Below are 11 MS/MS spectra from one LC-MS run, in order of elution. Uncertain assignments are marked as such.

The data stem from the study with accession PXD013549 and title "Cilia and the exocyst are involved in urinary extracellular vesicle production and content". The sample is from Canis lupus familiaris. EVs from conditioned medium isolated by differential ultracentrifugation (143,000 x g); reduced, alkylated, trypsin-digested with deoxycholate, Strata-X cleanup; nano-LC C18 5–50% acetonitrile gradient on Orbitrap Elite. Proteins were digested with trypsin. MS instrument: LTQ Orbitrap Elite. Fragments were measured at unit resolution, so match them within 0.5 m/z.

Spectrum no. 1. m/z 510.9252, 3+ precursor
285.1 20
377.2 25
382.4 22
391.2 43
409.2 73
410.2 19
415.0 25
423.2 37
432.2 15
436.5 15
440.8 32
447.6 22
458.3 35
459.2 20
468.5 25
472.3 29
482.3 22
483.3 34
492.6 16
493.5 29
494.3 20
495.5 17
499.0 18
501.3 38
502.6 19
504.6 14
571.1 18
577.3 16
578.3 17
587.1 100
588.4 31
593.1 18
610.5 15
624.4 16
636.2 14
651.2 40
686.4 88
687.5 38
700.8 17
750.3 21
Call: no reliable match
Measured neutral mass: 1529.754 Da

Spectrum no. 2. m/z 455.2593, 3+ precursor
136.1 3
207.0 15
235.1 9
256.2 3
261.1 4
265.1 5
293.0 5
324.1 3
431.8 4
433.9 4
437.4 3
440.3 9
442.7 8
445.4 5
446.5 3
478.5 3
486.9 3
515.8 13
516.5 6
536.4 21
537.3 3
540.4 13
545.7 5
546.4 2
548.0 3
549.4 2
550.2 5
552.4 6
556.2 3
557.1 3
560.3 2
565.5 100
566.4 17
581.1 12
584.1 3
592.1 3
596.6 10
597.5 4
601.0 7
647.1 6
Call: AYVNKVEDLK(cam)K
ID confidence: possible, 55%
Not ruled out: AYVNKVEDLKK(cam) - unlikely, 10%; AYVNKVED(cam)LKK - unlikely, 5%
The site of the modification is ambiguous.
Measured neutral mass: 1362.756 Da
What each peak is for the first candidate:
imm Y 136.1
a2 207.0
b2 235.1
y3 445.4
y8^2 515.8
y4 560.3
y9^2 565.5

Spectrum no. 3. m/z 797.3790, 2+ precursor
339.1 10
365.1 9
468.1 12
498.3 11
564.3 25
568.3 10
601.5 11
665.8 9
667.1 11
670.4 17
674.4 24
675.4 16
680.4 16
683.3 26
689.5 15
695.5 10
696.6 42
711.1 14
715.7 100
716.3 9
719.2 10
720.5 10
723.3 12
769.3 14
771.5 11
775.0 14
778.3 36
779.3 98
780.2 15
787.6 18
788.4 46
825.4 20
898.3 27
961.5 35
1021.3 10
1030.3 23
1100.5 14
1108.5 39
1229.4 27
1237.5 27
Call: EVQEFYKD(cam)TYSK
ID confidence: possible, 60%
Not ruled out: EVQEFYK(cam)DTYSK - unlikely, 10%
The site of the modification is ambiguous.
Measured neutral mass: 1592.743 Da
What each peak is for the first candidate:
b3-18 339.1
b4-18 468.1
y4 498.3
y5 670.4
y10^2 683.3
b6-18 778.3
b6-17 779.3
b6-17 iso1 780.2
p-18^2 788.4
y7 961.5
y8 1108.5
y9 1237.5

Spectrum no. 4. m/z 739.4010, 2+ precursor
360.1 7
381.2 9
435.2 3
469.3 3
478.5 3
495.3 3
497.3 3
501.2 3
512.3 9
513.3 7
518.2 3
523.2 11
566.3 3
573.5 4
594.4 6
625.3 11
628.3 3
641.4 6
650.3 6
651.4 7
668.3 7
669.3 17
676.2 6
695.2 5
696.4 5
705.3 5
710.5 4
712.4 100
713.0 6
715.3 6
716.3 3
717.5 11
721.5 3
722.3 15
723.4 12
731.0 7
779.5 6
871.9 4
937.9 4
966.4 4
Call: (cam)-APAEFAALHGPALR
ID confidence: unlikely, 35%
Not ruled out: PTTREAARPHQGR isolated at M+1 - unlikely, 5%
More than one peptide fits the precursor and some of the fragments.
Measured neutral mass: 1476.787 Da
What each peak is for the first candidate:
y5-18 495.3
y6 650.3
b7 715.3
b7 iso1 716.3

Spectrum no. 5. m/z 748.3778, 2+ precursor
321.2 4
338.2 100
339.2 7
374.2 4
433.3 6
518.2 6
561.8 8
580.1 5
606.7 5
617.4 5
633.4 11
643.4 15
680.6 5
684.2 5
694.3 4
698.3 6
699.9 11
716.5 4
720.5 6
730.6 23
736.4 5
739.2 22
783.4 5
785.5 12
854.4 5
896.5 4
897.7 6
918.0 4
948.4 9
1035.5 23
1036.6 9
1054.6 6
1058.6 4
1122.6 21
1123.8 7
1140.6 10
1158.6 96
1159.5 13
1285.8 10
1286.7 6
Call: PIYSPEKVEDYR
ID confidence: probable, 90%
Precursor mass error: +3.7 ppm | Organism: Canis lupus | Measured neutral mass: 1494.741 Da
What each peak is:
y2-17 321.2
y2 338.2
b3 374.2
a4 433.3
y9^2 561.8
y10^2 643.4
y11^2 699.9
p-18^2 739.2
b8-18 896.5
b8-17 897.7
y8 1035.5
y8 iso1 1036.6
y9 1122.6
y9 iso1 1123.8
b10-18 1140.6
b10 1158.6
b10 iso1 1159.5
y10 1285.8
y10 iso1 1286.7

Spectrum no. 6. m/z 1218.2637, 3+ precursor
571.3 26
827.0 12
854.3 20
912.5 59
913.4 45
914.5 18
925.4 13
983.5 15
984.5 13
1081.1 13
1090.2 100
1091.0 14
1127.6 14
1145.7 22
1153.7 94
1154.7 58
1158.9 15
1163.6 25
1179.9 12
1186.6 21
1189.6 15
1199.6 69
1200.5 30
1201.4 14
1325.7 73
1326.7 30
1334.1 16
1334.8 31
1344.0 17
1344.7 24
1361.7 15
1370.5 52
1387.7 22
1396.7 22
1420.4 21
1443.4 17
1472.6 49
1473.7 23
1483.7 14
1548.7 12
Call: LAAVQSELTAC(cam)AEQPLQTSQQAPTGSAPEDPQAQK isolated at M+2
ID confidence: probable, 90%
Organism: Canis lupus | Measured neutral mass: 3651.769 Da (M+2 peak)
What each peak is:
y5 571.3
y16^2 827.0
y8 912.5
y9 983.5
y21-18^2 1081.1
y21^2 1090.2
y11 1127.6
b22^2 1163.6
y13 1325.7
y25^2 1334.1
b26^2 1334.8
b13 1344.7
b27^2 1370.5
y14 1396.7
y27^2 1420.4
b14 1472.6
b14 iso1 1473.7
b29^2 1483.7

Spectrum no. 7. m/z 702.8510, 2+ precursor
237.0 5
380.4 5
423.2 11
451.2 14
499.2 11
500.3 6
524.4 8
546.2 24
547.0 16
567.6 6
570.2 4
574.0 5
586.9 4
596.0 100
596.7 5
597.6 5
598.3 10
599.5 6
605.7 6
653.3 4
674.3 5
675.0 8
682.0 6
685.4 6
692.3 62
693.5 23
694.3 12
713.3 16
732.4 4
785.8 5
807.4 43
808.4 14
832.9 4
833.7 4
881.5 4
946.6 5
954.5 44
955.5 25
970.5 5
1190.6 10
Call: VDVHFDPATTFR
ID confidence: confident, 99%
Precursor mass error: +2.9 ppm | Measured neutral mass: 1403.687 Da
What each peak is:
y3 423.2
b4 451.2
y4 524.4
y9^2 546.2
a5 570.2
y10-18^2 586.9
y10^2 596.0
b5 598.3
y11^2 653.3
y6-18 674.3
a6 685.4
y6 692.3
y6 iso1 693.5
b6 713.3
y7 807.4
y7 iso1 808.4
b8 881.5
y8 954.5
y8 iso1 955.5
y10 1190.6

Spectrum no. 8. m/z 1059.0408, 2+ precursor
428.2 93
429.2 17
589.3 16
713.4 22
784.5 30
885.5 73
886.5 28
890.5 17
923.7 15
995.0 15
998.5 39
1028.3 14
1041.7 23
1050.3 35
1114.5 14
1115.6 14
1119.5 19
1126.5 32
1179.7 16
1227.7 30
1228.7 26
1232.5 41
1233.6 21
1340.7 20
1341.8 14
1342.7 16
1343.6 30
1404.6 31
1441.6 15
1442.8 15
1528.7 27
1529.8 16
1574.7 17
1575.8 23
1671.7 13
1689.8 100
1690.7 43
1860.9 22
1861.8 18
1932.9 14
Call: (cam)-KAC(cam)GDSTLTQITAGLDPVGR
ID confidence: possible, 45%
Not ruled out: K(cam)AC(cam)GDSTLTQITAGLDPVGR - unlikely, 15%; KAC(cam)GD(cam)STLTQITAGLDPVGR - unlikely, 5%
The site of the modification is ambiguous.
Measured neutral mass: 2116.067 Da
What each peak is for the first candidate:
y4 428.2
y4 iso1 429.2
b5 589.3
y7 713.4
y8 784.5
y9 885.5
y9 iso1 886.5
b8 890.5
y10 998.5
p-18^2 1050.3
b10 1119.5
y11 1126.5
y12 1227.7
y12 iso1 1228.7
b11 1232.5
b11 iso1 1233.6
y13 1340.7
y13 iso1 1341.8
b13 1404.6
y15 1528.7
y15 iso1 1529.8
b15 1574.7
b16-18 1671.7
b16 1689.8
b16 iso1 1690.7
y18 1860.9
y18 iso1 1861.8

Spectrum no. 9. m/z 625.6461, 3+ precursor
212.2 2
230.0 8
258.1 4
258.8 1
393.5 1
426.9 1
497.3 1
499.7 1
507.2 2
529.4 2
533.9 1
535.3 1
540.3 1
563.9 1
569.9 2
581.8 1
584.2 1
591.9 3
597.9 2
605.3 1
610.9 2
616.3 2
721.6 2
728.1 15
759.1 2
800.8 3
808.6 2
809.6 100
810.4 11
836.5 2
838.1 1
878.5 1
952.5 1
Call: (cam)-SIYGEKFDDENFILK
ID confidence: unlikely, 35%
Measured neutral mass: 1873.916 Da
What each peak is:
a2 230.0
b2 258.1
y12^2 728.1
y13^2 809.6

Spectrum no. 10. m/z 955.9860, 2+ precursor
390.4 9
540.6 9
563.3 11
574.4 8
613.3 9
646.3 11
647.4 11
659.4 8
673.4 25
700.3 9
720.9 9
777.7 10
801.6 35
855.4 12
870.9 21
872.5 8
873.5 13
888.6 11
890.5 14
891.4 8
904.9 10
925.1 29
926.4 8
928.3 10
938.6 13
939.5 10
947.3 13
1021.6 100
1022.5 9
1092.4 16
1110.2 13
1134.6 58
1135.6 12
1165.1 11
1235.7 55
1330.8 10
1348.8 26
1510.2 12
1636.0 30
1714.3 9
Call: unidentified
Measured neutral mass: 1909.957 Da

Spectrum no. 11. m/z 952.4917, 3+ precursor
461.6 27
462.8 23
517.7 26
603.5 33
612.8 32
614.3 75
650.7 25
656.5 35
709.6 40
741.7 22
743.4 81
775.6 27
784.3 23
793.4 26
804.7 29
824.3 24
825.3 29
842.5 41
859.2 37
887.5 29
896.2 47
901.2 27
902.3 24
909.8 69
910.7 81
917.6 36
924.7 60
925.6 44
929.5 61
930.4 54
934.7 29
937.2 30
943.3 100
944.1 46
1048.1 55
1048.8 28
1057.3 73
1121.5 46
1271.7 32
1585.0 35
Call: DRAIFPQN(deam)GLVVSSVDVQSVEPVDQR
ID confidence: probable, 85%
Precursor mass error: +2.5 ppm | Organism: Canis lupus | Measured neutral mass: 2854.453 Da
What each peak is:
b5 603.5
y5 614.3
b12^2 656.5
y6 743.4
y7-18 824.3
y7-17 825.3
y7 842.5
y8 929.5
b8 943.3
b8 iso1 944.1
b20-18^2 1048.1
b20^2 1057.3
b21^2 1121.5
y11 1271.7
b15 1585.0